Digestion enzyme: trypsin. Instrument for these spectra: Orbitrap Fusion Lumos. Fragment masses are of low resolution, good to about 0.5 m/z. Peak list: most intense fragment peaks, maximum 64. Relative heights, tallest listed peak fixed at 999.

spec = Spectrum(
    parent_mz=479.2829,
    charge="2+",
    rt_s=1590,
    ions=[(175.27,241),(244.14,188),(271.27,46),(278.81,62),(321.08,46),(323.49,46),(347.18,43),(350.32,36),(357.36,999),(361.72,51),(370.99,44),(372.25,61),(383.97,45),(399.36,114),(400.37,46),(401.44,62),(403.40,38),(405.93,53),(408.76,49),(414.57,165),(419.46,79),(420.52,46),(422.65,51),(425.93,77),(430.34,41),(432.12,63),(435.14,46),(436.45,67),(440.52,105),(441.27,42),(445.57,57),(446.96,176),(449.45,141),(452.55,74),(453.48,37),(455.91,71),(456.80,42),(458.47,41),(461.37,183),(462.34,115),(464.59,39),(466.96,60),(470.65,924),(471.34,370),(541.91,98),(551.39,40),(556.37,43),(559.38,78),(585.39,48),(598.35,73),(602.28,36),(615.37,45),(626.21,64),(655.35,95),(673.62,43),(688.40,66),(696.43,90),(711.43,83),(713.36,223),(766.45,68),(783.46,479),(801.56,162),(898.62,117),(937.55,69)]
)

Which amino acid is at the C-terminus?
Arginine (R).

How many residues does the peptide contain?
9 residues long.

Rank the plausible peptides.
RLEAGAGKR
Confidence in the match: 0.98

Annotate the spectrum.
y1 (175.27) | b3 (399.36) | prec-H2O^2+ (470.65) | y6 (559.38) | b6 (598.35) | b7 (655.35) | y7 (688.40) | b8-NH3 (766.45) | b8 (783.46) | y8 (801.56)

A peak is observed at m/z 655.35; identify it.
The identity of the m/z 655.35 peak is b7: the first 7 residues (RLEAGAG), charge 1+.

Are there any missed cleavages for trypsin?
Count: 2. Location: after R1 and K8.

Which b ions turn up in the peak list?
b3, b6, b7 and b8.